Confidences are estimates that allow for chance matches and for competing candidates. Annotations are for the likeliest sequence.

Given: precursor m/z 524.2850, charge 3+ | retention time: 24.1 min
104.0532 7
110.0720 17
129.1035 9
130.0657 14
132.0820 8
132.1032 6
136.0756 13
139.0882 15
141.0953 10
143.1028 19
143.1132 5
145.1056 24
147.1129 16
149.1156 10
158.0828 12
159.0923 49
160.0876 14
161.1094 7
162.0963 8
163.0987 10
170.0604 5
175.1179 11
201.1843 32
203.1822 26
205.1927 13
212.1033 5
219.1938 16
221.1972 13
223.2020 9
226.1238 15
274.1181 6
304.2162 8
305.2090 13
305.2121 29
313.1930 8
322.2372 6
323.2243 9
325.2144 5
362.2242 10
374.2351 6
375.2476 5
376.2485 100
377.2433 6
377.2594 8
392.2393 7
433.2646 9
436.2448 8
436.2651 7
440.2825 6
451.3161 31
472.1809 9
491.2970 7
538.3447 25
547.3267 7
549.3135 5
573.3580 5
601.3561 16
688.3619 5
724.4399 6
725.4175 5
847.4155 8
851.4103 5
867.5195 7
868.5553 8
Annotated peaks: y1 = 451.3161; y2 = 538.3447; y3 = 724.4399; b1 = 376.2485; b3 = 601.3561; b5 = 847.4155; a3 = 573.3580; internal PQMD = 472.1809; immonium M = 104.0532; immonium W = 159.0923; whole tag = 305.2121
Call: (+304.21)-APQMDWSK(+304.21)
Confidence: 0.98
Mods: an iTRAQ 8-plex tag on the N-terminus and an iTRAQ 8-plex tag on K8; Precursor error: -6.5 ppm; Explained intensity: 34%; Backbone bonds with an ion: 5 of 7; Organism: Felis catus

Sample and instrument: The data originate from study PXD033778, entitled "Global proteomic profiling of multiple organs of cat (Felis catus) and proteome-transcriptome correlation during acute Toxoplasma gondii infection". The sample is from Felis catus. Recorded for this sample: time: 7 days post-infection. Cleaved with trypsin. Acquired on TripleTOF 5600.